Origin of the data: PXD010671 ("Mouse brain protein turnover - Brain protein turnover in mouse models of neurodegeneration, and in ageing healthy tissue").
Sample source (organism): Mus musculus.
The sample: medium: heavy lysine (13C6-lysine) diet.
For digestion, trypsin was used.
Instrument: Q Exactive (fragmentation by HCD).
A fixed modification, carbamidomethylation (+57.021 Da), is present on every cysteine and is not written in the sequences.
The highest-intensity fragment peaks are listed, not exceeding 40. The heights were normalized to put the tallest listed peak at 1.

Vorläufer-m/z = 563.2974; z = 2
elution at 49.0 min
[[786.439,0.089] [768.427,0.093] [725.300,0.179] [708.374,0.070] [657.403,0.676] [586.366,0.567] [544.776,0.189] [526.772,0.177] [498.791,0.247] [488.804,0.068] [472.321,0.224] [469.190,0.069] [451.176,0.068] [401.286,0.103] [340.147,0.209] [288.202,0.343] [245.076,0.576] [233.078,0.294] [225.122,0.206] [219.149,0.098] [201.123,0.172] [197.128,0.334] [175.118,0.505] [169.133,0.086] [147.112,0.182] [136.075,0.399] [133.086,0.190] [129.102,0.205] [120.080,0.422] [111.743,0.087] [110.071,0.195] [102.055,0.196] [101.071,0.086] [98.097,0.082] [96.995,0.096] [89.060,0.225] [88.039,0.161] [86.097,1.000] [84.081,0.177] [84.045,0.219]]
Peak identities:
84.05 a1
86.10 imm(L/I)
88.04 imm(D)
101.07 imm(Q)
102.06 imm(E)
175.12 y1
197.13 a2
225.12 b2
245.08 int. DE
288.20 y2
340.15 b3
401.29 y3
451.18 b4-H2O
469.19 b4
472.32 y4
586.37 y5
657.40 y6
725.30 b7
768.43 y7-H2O
786.44 y7
Putative peptide: (pyro)-QLDEANALLR
Confidence in the match: 99%
PTMs: cyclisation to pyroglutamate on the N-terminus | Formula: C48H80N14O17 | Precursor error: -2.1 ppm | Matched intensity: 62% | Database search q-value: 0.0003 | Stretches of unproven order: Q1-L2